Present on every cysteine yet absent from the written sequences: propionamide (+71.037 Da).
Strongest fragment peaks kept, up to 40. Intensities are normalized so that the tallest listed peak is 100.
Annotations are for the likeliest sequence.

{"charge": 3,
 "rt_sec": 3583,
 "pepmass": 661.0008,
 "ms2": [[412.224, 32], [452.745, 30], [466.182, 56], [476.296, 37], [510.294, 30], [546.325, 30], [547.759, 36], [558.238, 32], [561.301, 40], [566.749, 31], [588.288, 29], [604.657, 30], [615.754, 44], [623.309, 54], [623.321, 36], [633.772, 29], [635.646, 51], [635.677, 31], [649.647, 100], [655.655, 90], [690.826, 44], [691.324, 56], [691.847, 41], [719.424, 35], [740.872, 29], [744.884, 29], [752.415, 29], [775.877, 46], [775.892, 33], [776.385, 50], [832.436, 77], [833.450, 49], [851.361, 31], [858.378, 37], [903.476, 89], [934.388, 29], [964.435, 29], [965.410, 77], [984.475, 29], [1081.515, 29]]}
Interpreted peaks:
- 412.224: b(4)
- 566.749: b(10)-NH3++
- 776.385: y(13)-H2O++
- 832.436: y(7)
- 903.476: y(8)
- 965.410: b(8)
Sequences that fit:
1. NPSIHWDDIADLEEAKK [90%]
Modifications: none
Calculated monoisotopic mass: 1979.9589 Da
Precursor mass error: +10.9 ppm
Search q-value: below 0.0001
From protein: Katanin p60 ATPase-containing subunit A-like 1 (KATNAL1, Q9BW62)
Residues: 202-218
Residues whose order the peaks leave open: N1-I4, H5-D8, D11-K17

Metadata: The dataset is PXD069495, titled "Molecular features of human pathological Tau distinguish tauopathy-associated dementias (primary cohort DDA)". Sample species: Homo sapiens. Experimental condition: material: cerebral cortex; clinical group: chronic traumatic encephalopathy; extract: sarkosyl-insoluble fraction. Proteins were digested with trypsin. The data come from timsTOF Pro.